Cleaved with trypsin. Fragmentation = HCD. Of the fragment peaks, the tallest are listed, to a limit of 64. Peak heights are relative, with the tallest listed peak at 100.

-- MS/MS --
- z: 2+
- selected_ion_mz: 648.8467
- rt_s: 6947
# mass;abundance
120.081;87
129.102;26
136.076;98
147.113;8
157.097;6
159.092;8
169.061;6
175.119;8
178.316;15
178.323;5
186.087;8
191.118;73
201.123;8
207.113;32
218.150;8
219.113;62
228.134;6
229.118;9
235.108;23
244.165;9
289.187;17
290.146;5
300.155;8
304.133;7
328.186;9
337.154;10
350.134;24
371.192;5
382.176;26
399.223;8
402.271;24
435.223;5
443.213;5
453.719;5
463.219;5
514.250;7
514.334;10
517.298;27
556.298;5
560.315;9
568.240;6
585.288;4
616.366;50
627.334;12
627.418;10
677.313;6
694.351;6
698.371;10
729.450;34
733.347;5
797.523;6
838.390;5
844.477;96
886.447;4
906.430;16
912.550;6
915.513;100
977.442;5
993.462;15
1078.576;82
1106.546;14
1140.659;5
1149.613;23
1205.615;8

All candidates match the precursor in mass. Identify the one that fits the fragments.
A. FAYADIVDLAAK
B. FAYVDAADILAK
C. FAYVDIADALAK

A, FAYADIVDLAAK.

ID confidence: 99%
Peak labels: imm(F) 120.081; y1-H2O 129.102; imm(Y) 136.076; y1 147.113; a2 191.118; y2-NH3 201.123; internal AY-CO 207.113; y2 218.150; b2 219.113; internal DI 229.118; internal AY 235.108; y3 289.187; internal ADI 300.155; internal DIV 328.186; internal YAD 350.134; internal DLAA 371.192; b3 382.176; internal ADIV 399.223; y4 402.271; internal DIVD 443.213; internal YADI 463.219; y5 517.298; b5 568.240; y6 616.366; y7 729.450; y8 844.477; y9 915.513; y10 1078.576; y11 1149.613
Likely co-fragmented peptide: GQGGLLDVVLSPDFKEDR (3+), giving y1 175.119; b2 186.087; y2 290.146; y5 694.351; y7 906.430; y8 993.462; y9 1106.546; y10 1205.615